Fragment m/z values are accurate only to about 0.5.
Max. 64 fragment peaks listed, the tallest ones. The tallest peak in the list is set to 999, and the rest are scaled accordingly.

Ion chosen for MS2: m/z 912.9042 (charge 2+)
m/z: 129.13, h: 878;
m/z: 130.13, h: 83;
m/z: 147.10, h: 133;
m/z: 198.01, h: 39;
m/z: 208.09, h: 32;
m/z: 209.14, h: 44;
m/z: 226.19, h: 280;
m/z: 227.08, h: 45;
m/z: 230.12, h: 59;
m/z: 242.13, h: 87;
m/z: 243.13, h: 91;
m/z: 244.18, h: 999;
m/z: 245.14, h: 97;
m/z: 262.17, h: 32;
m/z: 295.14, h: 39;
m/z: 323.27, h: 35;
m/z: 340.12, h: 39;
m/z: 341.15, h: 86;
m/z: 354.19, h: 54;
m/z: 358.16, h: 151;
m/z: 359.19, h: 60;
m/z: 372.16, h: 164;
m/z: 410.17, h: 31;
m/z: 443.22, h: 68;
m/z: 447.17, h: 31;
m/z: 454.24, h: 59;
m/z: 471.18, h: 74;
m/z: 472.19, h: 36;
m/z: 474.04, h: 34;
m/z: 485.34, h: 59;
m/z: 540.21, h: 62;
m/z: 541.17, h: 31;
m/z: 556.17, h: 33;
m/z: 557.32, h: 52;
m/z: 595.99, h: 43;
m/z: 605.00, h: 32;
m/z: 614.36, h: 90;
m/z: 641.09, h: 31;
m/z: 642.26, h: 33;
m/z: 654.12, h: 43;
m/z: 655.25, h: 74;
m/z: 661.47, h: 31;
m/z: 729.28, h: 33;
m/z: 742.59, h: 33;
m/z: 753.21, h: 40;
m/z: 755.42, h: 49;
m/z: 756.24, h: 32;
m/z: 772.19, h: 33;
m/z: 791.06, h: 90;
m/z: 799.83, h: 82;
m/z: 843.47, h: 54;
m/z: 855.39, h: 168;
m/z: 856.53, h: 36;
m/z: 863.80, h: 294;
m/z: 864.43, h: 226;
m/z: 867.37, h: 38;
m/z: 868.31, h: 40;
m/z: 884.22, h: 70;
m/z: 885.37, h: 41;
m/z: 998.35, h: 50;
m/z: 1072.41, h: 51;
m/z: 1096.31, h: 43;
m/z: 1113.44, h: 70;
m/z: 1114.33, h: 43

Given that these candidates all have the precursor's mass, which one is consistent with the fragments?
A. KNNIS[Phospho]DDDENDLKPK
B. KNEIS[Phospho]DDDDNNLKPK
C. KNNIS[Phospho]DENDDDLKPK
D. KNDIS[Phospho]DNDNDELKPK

D.

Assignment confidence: confident
What each peak is:
129.13 → y1-H2O
147.10 → y1
226.19 → y2-H2O or b2-NH3
243.13 → b2
244.18 → y2
340.12 → b3-H2O
341.15 → b3-NH3
354.19 → y3-H2O
358.16 → b3
372.16 → y3
443.22 → a4
454.24 → b4-NH3
471.18 → b4
485.34 → y4
540.21 → b5-H3PO4
557.32 → b10-H3PO4^2
614.36 → y5
655.25 → b6-H3PO4
729.28 → y6
753.21 → b6
791.06 → b14-H3PO4^2
799.83 → y14-H3PO4^2
843.47 → y7
863.80 → parent-H3PO4^2
867.37 → b7
884.22 → b8-H3PO4
885.37 → b8-H3PO4 iso1
998.35 → b9-H3PO4
1096.31 → b9
1113.44 → b10-H3PO4
1114.33 → b10-H3PO4 iso1